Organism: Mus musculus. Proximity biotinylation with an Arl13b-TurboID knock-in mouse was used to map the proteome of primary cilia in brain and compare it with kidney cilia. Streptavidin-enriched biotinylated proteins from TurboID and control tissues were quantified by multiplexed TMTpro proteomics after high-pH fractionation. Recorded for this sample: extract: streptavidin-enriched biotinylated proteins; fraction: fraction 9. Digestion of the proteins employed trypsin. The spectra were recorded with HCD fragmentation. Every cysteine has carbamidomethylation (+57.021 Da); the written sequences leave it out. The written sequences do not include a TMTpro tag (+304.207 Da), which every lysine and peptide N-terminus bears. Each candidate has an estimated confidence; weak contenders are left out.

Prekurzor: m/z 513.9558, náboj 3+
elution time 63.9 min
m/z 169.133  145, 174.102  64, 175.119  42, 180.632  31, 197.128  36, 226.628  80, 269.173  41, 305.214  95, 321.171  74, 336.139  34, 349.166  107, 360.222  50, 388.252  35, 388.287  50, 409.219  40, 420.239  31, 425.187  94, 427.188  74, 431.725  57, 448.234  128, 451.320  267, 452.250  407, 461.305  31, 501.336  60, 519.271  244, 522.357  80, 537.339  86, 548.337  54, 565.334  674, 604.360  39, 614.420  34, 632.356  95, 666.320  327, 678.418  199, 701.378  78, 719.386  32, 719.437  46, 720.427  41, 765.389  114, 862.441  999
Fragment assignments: 175.12 y1; 409.22 y3; 666.32 y6; 765.39 y7; 862.44 y8; 431.73 y8++; 452.25 b1; 565.33 b2; 678.42 b3; 501.34 b2-CH4SO; 614.42 b3-CH4SO; 537.34 a2; 169.13 PV-CO internal; 197.13 PV internal; 305.21 whole tag
Best candidate: M[Oxidation]ILPVGAESFR 99%
Mods: oxidation on M1
Molecular formula: C63[13C]7H115N15[15N]2O19S
Calculated monoisotopic mass: 1538.8451 Da
Precursor error: +0.3 ppm
Cleavages seen: 7 of 10
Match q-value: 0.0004
From protein: Gamma-enolase (Eno2, P17183)
Taxon: Mus musculus
Observed mass: 1538.846 Da